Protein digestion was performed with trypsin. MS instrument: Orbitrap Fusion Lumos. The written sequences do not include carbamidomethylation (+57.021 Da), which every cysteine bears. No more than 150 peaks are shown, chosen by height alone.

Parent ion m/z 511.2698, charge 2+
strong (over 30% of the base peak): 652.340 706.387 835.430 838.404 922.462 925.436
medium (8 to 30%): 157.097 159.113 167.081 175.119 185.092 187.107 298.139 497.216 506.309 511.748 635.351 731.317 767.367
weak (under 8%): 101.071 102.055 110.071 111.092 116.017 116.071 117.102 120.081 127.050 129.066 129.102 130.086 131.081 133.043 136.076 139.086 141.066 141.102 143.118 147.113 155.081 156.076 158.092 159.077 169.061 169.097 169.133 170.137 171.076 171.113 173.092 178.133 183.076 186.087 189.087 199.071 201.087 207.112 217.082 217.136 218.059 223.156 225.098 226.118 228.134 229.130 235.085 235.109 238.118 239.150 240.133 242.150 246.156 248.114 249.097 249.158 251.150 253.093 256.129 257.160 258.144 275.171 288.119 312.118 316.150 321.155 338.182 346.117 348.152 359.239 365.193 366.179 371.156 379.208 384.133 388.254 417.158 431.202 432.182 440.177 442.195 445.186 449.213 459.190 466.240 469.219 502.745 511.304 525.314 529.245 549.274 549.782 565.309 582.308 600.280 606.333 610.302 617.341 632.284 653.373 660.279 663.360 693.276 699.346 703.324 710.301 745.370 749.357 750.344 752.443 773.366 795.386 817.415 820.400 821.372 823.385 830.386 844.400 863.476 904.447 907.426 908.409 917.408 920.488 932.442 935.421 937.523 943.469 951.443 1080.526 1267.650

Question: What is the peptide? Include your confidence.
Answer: VSEAEFLAR (0.99)

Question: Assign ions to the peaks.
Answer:
| m/z | ion |
|---|---|
| 102.055 | E immonium |
| 120.081 | F immonium |
| 158.092 | y1-NH3 |
| 159.113 | a2 |
| 169.097 | b2-H2O |
| 175.119 | y1 |
| 187.107 | b2 |
| 229.130 | y2-NH3 |
| 246.156 | y2 |
| 288.119 | int. SEA |
| 298.139 | b3-H2O |
| 316.150 | b3 |
| 348.152 | int. AEF |
| 359.239 | y3 |
| 417.158 | int. SEAE |
| 506.309 | y4 |
| 617.341 | y5-H2O |
| 635.351 | y5 |
| 706.387 | y6 |
| 817.415 | y7-H2O |
| 835.430 | y7 |
| 904.447 | y8-H2O |
| 922.462 | y8 |